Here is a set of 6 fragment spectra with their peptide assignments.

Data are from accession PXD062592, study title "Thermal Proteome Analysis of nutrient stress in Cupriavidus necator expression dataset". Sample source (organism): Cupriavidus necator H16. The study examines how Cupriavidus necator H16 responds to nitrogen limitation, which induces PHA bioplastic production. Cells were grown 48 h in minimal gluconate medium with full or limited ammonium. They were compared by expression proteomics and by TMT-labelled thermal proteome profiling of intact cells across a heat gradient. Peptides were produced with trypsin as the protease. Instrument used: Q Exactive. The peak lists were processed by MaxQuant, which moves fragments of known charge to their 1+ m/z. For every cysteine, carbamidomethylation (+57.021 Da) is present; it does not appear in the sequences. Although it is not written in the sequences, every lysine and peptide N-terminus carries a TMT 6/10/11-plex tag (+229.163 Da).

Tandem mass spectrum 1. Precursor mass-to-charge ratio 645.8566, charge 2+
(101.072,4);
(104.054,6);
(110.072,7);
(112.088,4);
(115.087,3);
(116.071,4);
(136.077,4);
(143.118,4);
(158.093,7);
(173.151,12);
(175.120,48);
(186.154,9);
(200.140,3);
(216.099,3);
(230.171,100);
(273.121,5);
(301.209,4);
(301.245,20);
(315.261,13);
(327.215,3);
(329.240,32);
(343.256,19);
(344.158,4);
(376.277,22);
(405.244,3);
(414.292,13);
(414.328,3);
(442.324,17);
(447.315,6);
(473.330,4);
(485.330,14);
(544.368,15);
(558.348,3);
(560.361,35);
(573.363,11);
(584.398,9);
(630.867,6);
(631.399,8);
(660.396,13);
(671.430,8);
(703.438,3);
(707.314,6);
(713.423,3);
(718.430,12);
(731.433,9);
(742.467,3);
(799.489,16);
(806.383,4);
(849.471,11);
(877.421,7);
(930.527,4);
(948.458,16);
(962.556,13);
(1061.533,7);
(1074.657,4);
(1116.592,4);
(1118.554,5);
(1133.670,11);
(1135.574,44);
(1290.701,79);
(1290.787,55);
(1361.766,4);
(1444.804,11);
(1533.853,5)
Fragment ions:
mz,ion
175.120,y1
707.314,y7
806.383,y8
877.421,y9
948.458,y10
343.256,b1
414.292,b2
485.330,b3
584.398,b4
671.430,b5
742.467,b6
799.489,b7
930.527,b8
1116.592,b10
158.093,y1-NH3
273.121,y2-NH3
344.158,y3-NH3
315.261,a1
1290.701,precursor
216.099,SAG internal
104.054,immonium M
112.088,immonium R-NH3
230.171,cleaved tag
First choice: LAAVSAGMADR - very high, 99%
Calculated monoisotopic mass: 1289.6965 Da | Cleavages seen: 9 of 10 | Residues the ladder does not order: A9-D10

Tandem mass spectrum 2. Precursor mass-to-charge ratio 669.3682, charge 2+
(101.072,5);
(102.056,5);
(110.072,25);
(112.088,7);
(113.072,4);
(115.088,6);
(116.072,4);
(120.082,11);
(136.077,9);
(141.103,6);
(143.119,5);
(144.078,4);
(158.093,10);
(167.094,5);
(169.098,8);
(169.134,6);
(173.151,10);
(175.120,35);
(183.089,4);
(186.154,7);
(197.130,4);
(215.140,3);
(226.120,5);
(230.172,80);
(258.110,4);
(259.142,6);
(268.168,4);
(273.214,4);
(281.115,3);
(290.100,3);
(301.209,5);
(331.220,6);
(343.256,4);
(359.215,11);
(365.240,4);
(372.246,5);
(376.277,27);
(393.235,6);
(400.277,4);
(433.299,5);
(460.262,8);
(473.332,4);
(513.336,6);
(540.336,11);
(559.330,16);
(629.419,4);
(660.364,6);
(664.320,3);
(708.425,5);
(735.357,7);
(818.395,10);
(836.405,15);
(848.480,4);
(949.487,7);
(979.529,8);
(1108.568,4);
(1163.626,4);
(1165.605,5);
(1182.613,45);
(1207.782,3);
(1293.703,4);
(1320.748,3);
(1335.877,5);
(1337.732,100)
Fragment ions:
mz,ion
175.120,y1
848.480,y8
979.529,y9
359.215,b1
664.320,b4
735.357,b5
836.405,b6
949.487,b7
1163.626,b9
158.093,y1-NH3
259.142,y2-NH3
818.395,b6-H2O
331.220,a1
660.364,precursor-H2O^2+
1337.732,precursor
102.056,immonium E
112.088,immonium R-NH3
230.172,cleaved tag
First choice: EMSSATLLTR - very high, 99%
Calculated monoisotopic mass: 1336.7223 Da | Cleavages seen: 7 of 9 | Residues the ladder does not order: L8-T9

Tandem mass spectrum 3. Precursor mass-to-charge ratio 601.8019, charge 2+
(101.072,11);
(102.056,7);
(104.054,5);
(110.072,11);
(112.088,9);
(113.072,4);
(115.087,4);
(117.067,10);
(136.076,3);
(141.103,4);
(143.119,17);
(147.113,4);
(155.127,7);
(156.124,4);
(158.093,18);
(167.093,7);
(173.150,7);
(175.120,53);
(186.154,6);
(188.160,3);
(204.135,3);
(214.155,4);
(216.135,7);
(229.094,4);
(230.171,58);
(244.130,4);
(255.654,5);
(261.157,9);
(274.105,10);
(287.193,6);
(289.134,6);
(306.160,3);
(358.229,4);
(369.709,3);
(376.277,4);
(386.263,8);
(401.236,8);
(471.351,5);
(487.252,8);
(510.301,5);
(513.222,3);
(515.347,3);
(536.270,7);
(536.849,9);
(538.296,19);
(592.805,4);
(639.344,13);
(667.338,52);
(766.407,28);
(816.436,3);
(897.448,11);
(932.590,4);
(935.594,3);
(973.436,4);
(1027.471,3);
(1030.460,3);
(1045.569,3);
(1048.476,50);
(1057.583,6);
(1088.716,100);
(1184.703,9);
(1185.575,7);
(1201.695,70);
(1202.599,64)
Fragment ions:
mz,ion
175.120,y1
306.160,y2
536.270,y4
287.193,b1
401.236,b2
538.296,b3
667.338,b4
766.407,b5
897.448,b6
158.093,y1-NH3
289.134,y2-NH3
510.301,a3
639.344,a4
592.805,precursor-H2O^2+
1202.599,precursor
102.056,immonium E
104.054,immonium M
110.072,immonium H
112.088,immonium R-NH3
230.171,cleaved tag
First choice: GNHEVMMR - very high, 99%
Calculated monoisotopic mass: 1201.5899 Da | Cleavages seen: 7 of 7 | Residues the ladder does not order: none

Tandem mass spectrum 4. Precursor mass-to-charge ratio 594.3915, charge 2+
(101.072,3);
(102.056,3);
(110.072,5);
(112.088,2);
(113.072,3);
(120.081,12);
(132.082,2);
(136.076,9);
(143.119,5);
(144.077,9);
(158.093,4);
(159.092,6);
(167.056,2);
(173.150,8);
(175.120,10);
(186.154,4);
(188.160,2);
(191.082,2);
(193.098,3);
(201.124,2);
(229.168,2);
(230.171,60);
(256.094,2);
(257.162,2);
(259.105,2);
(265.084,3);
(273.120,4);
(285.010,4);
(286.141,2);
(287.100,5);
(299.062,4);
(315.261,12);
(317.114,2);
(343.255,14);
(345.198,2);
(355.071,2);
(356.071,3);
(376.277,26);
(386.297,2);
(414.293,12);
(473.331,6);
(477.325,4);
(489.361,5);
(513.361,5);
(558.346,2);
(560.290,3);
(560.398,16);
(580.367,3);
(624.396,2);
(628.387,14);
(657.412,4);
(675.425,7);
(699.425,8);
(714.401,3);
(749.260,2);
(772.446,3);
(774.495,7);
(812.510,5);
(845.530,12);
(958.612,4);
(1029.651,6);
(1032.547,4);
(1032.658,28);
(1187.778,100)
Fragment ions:
mz,ion
376.277,y1
489.361,y2
560.398,y3
675.425,y4
774.495,y5
845.530,y6
343.255,b1
414.293,b2
513.361,b3
628.387,b4
699.425,b5
812.510,b6
657.412,y4-H2O
315.261,a1
386.297,a2
1187.778,precursor
286.141,AVD internal
230.171,cleaved tag
First choice: IAVDAIK - very high, 99%
Calculated monoisotopic mass: 1186.7691 Da | Cleavages seen: 6 of 6 | Residues the ladder does not order: none

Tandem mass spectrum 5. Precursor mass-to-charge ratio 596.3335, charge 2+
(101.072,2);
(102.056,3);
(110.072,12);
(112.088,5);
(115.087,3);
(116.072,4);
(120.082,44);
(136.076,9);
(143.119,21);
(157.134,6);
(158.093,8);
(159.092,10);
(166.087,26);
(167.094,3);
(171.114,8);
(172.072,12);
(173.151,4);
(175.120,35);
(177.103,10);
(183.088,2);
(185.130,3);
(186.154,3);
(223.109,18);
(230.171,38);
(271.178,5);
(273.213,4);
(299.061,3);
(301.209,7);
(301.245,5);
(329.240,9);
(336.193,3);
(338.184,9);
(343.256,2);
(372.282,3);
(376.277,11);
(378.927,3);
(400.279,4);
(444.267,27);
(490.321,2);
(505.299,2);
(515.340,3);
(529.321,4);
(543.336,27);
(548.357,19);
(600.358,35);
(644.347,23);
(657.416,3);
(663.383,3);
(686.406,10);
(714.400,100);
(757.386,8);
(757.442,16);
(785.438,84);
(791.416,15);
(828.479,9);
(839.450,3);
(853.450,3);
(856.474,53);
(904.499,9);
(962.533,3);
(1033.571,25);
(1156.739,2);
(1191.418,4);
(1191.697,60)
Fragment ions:
mz,ion
166.087,y1
223.109,y2
336.193,y3
329.240,b1
444.267,b2
543.336,b3
600.358,b4
714.400,b5
785.438,b6
856.474,b7
839.450,b7-NH3
301.245,a1
515.340,a3
686.406,a5
757.442,a6
828.479,a7
143.119,IG-CO internal
157.134,AI-CO internal
171.114,IG internal
172.072,GN internal
185.130,AI internal
120.082,immonium F
230.171,cleaved tag
First choice: VDVGNAAIGF - very high, 99%
Calculated monoisotopic mass: 1190.6498 Da | Cleavages seen: 9 of 9 | Residues the ladder does not order: none

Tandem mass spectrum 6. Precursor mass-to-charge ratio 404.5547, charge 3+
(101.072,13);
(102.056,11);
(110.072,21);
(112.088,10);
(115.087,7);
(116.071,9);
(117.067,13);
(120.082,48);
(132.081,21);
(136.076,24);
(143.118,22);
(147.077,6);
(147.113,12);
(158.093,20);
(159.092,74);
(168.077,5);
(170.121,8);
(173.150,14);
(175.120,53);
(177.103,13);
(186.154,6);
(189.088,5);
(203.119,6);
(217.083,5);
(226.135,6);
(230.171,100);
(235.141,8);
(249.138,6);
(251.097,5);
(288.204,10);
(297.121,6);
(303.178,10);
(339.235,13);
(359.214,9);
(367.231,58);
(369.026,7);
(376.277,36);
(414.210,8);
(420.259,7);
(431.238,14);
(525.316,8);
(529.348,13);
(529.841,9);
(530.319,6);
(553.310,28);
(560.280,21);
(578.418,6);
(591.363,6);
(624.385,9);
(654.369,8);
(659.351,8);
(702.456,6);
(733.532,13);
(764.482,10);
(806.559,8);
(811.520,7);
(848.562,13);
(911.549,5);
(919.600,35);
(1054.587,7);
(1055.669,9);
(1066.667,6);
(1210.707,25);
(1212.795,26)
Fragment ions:
mz,ion
175.120,y1
303.178,y3
431.238,y4
560.280,y5
659.351,y6
367.231,b1
553.310,b2
158.093,y1-NH3
414.210,y4-NH3
339.235,a1
525.316,a2
624.385,a3
101.072,immonium Q
102.056,immonium E
110.072,immonium H
112.088,immonium R-NH3
159.092,immonium W
230.171,cleaved tag
First choice: HWVEQGAR - very high, 99%
Calculated monoisotopic mass: 1210.6410 Da | Cleavages seen: 6 of 7 | Residues the ladder does not order: G6-A7